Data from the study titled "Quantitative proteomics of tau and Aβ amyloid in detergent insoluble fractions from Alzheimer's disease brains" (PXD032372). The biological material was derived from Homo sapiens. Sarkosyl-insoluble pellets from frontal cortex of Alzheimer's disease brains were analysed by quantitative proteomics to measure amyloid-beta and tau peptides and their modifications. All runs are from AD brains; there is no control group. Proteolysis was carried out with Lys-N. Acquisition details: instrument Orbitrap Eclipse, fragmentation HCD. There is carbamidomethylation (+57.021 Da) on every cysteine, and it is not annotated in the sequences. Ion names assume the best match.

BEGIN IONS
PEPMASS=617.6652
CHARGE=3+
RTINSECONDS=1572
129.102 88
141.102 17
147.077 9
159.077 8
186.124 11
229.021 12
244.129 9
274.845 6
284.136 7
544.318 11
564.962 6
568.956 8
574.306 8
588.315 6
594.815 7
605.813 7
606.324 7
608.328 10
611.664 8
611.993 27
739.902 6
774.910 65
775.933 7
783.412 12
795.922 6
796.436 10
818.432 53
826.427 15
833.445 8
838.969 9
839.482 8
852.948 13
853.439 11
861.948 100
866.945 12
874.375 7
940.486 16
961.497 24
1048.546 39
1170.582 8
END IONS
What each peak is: y5+ 544.318 | b11-NH3++ 588.315 | y11++ 605.813 | precursor-H2O+++ 611.664 | precursor-NH3+++ 611.993 | y14++ 774.910 | y15++ 818.432 | y16-H2O++ 852.948 | y16-NH3++ 853.439 | y16++ 861.948 | y9+ 940.486
Peptide candidates:
#1 KSSPQIRNPPSDAVQRA, 0.90
Chemical formula: C77H131N27O26
Mass error: -1.1 ppm
Explained intensity: 45%
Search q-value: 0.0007
Measured neutral mass: 1849.974 Da
Residues whose order the peaks leave open: P4-I6, R7-N8, P9-D12, A13-A17